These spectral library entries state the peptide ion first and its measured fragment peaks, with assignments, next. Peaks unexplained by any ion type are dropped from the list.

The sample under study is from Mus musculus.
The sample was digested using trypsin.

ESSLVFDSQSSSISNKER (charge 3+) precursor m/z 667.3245
101.071	8	Q immonium
102.055	8	a1
120.081	22	F immonium
173.128	19	SL-CO internal
175.119	20	y1
189.087	14	a2
199.071	14	b2-H2O
201.123	19	SL internal
216.098	10	SQ internal
217.080	8	b2
263.103	17	FD internal
286.103	30	b3-H2O
300.194	6	SLV internal
304.113	13	b3
304.160	7	y2
350.133	7	FDS internal
362.171	8	VFD internal
399.187	39	b4-H2O
417.194	6	b4
498.255	8	b5-H2O
504.260	6	y9++
546.302	8	y4
559.777	7	y10-NH3++
568.287	9	y10++
602.803	7	y11-H2O++
603.298	7	y11-NH3++
611.805	43	y11++
633.331	34	y5
660.811	7	y12-NH3++
669.317	33	y12++
733.847	15	y13-H2O++
742.852	100	y13++
746.416	15	y6
792.387	39	y14++
833.446	25	y7
892.444	10	y16++
920.479	29	y8
1007.511	55	y9
1135.571	9	y10
1222.603	11	y11
1337.623	11	y12
Assignment confidence: 99%

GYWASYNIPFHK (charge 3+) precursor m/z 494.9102
110.072	23	H immonium
120.081	18	F immonium
129.102	20	y1-H2O
130.086	7	y1-NH3
136.076	100	Y immonium
147.112	9	y1
159.091	79	W immonium
193.097	84	a2
221.092	7	b2
223.107	12	SY-CO internal
230.129	16	WA-CO internal
251.101	5	SY internal
258.123	10	WA internal
264.649	3	y4++
266.161	9	y2-H2O
278.113	8	YN internal
284.171	17	y2
285.135	3	FH internal
365.145	7	SYN internal
382.187	9	PFH internal
431.238	5	y3
436.181	4	ASYN internal
510.281	5	y4-H2O
528.292	69	y4
538.781	4	y9++
641.377	6	y5
755.418	9	y6
918.481	7	y7
1005.518	16	y8
1076.555	9	y9
Assignment confidence: 99%

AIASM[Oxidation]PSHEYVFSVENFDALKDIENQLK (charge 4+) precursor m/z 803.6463
101.071	13	Q immonium
120.081	50	F immonium
129.102	13	y1-H2O
130.086	5	y1-NH3
136.076	20	Y immonium
147.112	8	y1
157.133	100	a2
185.128	35	b2
201.124	9	VE-CO internal
229.117	10	VE internal
242.149	6	QL internal
256.164	6	b3
260.196	6	y2
357.176	23	IEN internal
713.330	5	PSHEYV internal
744.419	8	y6
774.412	9	y13++
838.925	12	y14++
859.455	14	y7
888.456	6	y15++
908.122	12	y23+++
931.985	13	y16++
987.553	13	y8
1005.509	15	y17++
1009.819	18	y26+++
1136.578	17	y19++
1286.694	7	y11
Assignment confidence: 99%

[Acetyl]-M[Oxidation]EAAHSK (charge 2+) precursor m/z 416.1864
102.055	5	E immonium
110.072	27	H immonium
129.102	26	y1-H2O
130.086	8	y1-NH3
147.113	12	y1
162.058	15	a1
181.108	3	AH-CO internal
190.053	100	b1
209.104	8	AH internal
216.135	5	y2-H2O
225.098	8	HS internal
234.145	17	y2
255.097	9	b2-CH4SO
280.139	6	AAH internal
296.136	3	AHS internal
312.658	12	y6-H2O++
319.095	7	b2
326.135	6	b3-CH4SO
353.194	9	y3-H2O
354.177	2	y3-NH3
367.173	3	AAHS internal
371.203	19	y3
384.187	34	p-CH4SO++
390.133	3	b3
397.173	7	b4-CH4SO
409.183	13	EAAH internal
424.229	3	y4-H2O
442.240	16	y4
495.271	5	y5-H2O
513.278	25	y5
534.232	4	b5-CH4SO
624.310	28	y6-H2O
642.320	55	y6
Assignment confidence: 99%

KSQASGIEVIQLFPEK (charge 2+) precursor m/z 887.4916
101.071	14	Q immonium
102.055	10	E immonium
120.081	39	F immonium
129.102	48	y1-H2O
130.086	12	y1-NH3
147.113	27	y1
199.107	11	b2-NH3
216.097	9	ASG internal
258.144	10	y2-H2O
276.155	9	y2
287.134	9	SQA internal
355.198	7	y3-H2O
373.208	100	y3
520.277	28	y4
900.479	18	b9
1102.616	10	y9
1141.622	10	b11
1254.701	8	b12
1272.722	7	y11
1273.720	8	y11 isotope
1359.749	10	y12
1401.768	12	b13
1402.778	14	b13 isotope
Assignment confidence: 99%